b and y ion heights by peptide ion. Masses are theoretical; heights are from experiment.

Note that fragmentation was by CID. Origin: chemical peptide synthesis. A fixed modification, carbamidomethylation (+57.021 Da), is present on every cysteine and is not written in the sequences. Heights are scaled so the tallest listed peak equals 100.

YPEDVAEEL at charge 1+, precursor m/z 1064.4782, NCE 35
390.17	5	b3
390.19	5	y3
461.22	2	y4
505.19	19	b4
560.29	4	y5
604.26	33	b5
675.30	23	b6
675.32	23	y6
804.34	52	b7
804.36	52	y7
901.41	6	y8
933.38	100	b8

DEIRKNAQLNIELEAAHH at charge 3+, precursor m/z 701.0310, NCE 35
218.11	1	y4(2+)
245.08	4	b2
293.14	2	y2
339.17	1	y6(2+)
358.16	2	b3
364.17	2	y3
378.70	1	b6(2+)
403.69	1	y7(2+)
414.22	1	b7(2+)
435.21	8	y4
478.25	3	b8(2+)
514.26	5	b4
517.26	3	y9(2+)
534.79	7	b9(2+)
564.25	13	y5
573.80	3	y10(2+)
591.81	9	b10(2+)
642.36	6	b5
648.36	27	b11(2+)
673.35	12	y12(2+)
677.34	27	y6
712.88	7	b12(2+)
730.37	2	y13(2+)
756.40	4	b6
769.42	9	b13(2+)
794.42	3	y14(2+)
806.38	40	y7
827.44	5	b7
833.94	15	b14(2+)
869.46	10	b15(2+)
872.47	2	y15(2+)
904.98	9	b16(2+)
919.46	16	y8
929.01	3	y16(2+)
955.50	7	b8
973.51	100	b17(2+)
993.53	1	y17(2+)
1033.51	16	y9
1068.58	4	b9
1146.59	5	y10
1182.62	2	b10
1274.65	1	y11
1295.71	1	b11
1345.69	1	y12
1424.75	1	b12
1537.83	1	b13
1666.88	1	b14
1737.91	1	b15
1808.95	1	b16

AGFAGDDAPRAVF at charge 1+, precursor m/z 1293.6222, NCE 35
492.29	3	y4
519.22	1	b6
589.35	12	y5
634.25	1	b7
660.38	100	y6
705.28	1	b8
775.41	47	y7
890.44	2	y8
947.46	2	y9
958.44	8	b10
1018.50	3	y10
1029.47	5	b11
1128.54	12	b12
1165.56	8	y11
1222.59	1	y12

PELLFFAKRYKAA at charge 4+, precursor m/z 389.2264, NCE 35
161.09	1	y2
203.46	1	y5(3+)
227.10	11	b2
246.15	1	y6(3+)
269.83	2	y7(3+)
289.19	1	y3
304.68	2	y5(2+)
318.86	24	y8(3+)
340.19	19	b3
367.88	36	y9(3+)
368.22	36	b9(3+)
368.73	16	y6(2+)
404.25	48	y7(2+)
405.57	4	y10(3+)
422.57	1	b10(3+)
443.27	20	y11(3+)
452.25	1	y4
453.27	33	b4
465.27	5	b11(3+)
473.77	2	b8(2+)
477.78	100	y8(2+)
486.28	7	y12(3+)
488.95	5	b12(3+)
551.31	28	y9(2+)
551.82	23	b9(2+)
600.34	12	b5
607.86	8	y10(2+)
608.35	8	y5
633.36	1	b10(2+)
664.40	1	y11(2+)
732.92	1	b12(2+)
736.45	1	y6
747.41	1	b6
807.48	1	y7

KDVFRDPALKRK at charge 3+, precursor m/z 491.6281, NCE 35
147.11	1	y1
152.11	1	y2(2+)
216.16	1	y3(2+)
244.13	1	b2
272.70	1	y4(2+)
303.21	1	y2
308.22	1	y5(2+)
323.69	1	b5(2+)
343.20	1	b3
356.75	100	y6(2+)
381.20	13	b6(2+)
414.26	1	y7(2+)
431.31	2	y3
465.25	1	b8(2+)
492.31	1	y8(2+)
521.79	1	b9(2+)
544.39	5	y4
565.84	4	y9(2+)
585.84	2	b10(2+)
615.38	11	y10(2+)
615.43	11	y5
646.37	1	b5
663.89	6	b11(2+)
672.89	31	y11(2+)
712.48	11	y6
761.39	35	b6
827.51	1	y7
858.45	1	b7
929.48	1	b8
1042.57	1	b9
1170.66	1	b10

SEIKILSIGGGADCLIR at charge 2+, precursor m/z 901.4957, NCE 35
288.20	2	y2
330.17	3	b3
401.29	2	y3
431.22	1	y8(2+)
442.78	2	b8(2+)
458.26	4	b4
471.29	1	b9(2+)
516.27	1	y10(2+)
528.31	3	b11(2+)
561.32	22	y4
571.34	22	b5
616.33	1	y12(2+)
621.34	1	b13(2+)
676.34	7	y5
684.43	20	b6
701.36	1	b14(2+)
736.92	19	y14(2+)
747.38	6	y6
757.90	1	b15(2+)
771.46	11	b7
793.46	33	y15(2+)
804.40	12	y7
814.44	1	b16(2+)
861.42	32	y8
884.55	26	b8
918.45	100	y9
941.57	7	b9
998.59	7	b10
1031.53	25	y10
1055.61	2	b11
1118.56	60	y11
1126.65	6	b12
1231.65	57	y12
1241.67	14	b13
1344.73	24	y13
1401.70	1	b14
1472.83	2	y14
1514.79	2	b15
1585.91	1	y15
1627.87	6	b16

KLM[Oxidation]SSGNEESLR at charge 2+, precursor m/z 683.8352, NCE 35
242.19	7	b2
288.20	4	y2
374.19	1	y6(2+)
375.24	29	y3
389.22	4	b3
432.20	1	b8(2+)
446.21	2	y8(2+)
476.25	4	b4
489.73	2	y9(2+)
504.28	35	y4
540.24	2	b10(2+)
563.25	15	y10(2+)
563.29	15	b5
619.79	34	y11(2+)
620.31	34	b6
633.32	19	y5
734.35	4	b7
747.36	13	y6
804.38	52	y7
863.39	15	b8
891.42	41	y8
978.45	100	y9
992.44	17	b9
1079.47	4	b10
1125.48	57	y10
1192.55	7	b11
1238.57	35	y11